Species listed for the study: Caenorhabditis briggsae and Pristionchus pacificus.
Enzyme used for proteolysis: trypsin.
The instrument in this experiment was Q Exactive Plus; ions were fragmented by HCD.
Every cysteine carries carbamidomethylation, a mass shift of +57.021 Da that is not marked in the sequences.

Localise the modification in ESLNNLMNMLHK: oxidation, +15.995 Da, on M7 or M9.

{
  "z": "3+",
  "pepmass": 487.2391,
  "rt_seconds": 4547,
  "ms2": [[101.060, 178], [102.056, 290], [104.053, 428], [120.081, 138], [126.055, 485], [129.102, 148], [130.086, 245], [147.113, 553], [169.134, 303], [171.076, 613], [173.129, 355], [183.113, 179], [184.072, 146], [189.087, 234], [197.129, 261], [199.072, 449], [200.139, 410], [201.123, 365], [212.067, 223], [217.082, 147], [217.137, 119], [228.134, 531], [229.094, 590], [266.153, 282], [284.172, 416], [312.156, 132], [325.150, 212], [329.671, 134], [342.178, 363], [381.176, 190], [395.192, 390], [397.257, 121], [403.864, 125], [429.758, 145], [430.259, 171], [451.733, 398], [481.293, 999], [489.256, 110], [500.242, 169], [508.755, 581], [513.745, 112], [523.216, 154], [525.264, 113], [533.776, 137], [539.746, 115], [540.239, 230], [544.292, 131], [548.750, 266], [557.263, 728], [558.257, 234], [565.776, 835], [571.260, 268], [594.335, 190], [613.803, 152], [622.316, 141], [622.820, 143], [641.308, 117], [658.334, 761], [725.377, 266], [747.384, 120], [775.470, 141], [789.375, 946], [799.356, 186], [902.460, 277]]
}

Localization to M9 is in line with y5 2+ at 329.671, y4 at 544.292 and y5 at 658.334; localization to M7 is not. The peptide is ESLNNLMNM(ox)LHK; the site is M9.

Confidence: very strong, 99%
Peaks accounted for: 102.06 a1, 104.05 immonium M, 129.10 y1-H2O, 130.09 y1-NH3, 147.11 y1, 173.13 int. SL-CO, 183.11 int. SL-H2O, 189.09 a2, 199.07 b2-H2O, 200.14 int. LN-CO, 201.12 int. SL, 217.08 b2, 228.13 int. LN, 229.09 int. NN, 284.17 y2, 312.16 b3-H2O, 329.67 y5 2+, 342.18 int. LNN, 395.19 y6 2+, 397.26 y3, 451.73 y7 2+, 500.24 y8-NH3 2+, 508.76 y8 2+, 533.78 y9-CH4SO 2+, 540.24 b5-H2O, 544.29 y4, 557.26 y9-NH3 2+, 558.26 b5, 565.78 y9 2+, 594.34 y5-CH4SO, 613.80 y10-NH3 2+, 622.32 y10 2+, 622.82 y10 2+ isotope, 641.31 y5-NH3, 658.33 y5, 725.38 y6-CH4SO, 789.38 y6, 902.46 y7